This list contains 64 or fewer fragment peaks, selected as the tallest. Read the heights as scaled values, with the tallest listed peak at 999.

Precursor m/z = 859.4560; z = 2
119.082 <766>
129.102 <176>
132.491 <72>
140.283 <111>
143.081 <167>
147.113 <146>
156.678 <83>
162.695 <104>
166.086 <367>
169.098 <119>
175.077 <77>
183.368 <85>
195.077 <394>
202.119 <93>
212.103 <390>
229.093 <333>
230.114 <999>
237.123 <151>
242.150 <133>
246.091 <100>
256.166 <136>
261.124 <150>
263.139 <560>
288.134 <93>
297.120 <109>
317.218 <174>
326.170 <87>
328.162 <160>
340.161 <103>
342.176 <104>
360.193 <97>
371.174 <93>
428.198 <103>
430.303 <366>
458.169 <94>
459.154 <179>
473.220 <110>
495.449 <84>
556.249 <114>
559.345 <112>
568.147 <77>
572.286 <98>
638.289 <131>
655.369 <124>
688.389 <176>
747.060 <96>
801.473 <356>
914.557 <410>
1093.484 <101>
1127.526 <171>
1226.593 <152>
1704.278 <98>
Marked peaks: 230.114 is b2, 914.557 is y8, 212.103 is b2-H2O, 430.303 is y4, 801.473 is y7, 688.389 is y6, 129.102 is y1-H2O, 317.218 is y3, 147.113 is y1, 559.345 is y5, 340.161 is b3-H2O, 202.119 is a2
Sequence: TQQTMDVILEELGLK - 0.99
Modifications: none
Formula: C74H128N18O26S
Calculated mass: 1716.8968 Da
Backbone bonds with an ion: 8 of 14
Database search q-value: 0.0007
Protein: Phosphoglycerate mutase 3 (GPM3, Q12326)
Position in protein: 71-85
Protein's organism: Saccharomyces cerevisiae
Measured neutral mass: 1716.897 Da
Order not fixed by the main ion series: T1-Q2, Q3-V7, G13-L14

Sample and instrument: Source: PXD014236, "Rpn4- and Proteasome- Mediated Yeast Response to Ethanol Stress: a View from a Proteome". Sample origin: Saccharomyces cerevisiae. Sample conditions: medium: YPD. The digest was prepared with trypsin. The instrument in this experiment was Q Exactive HF.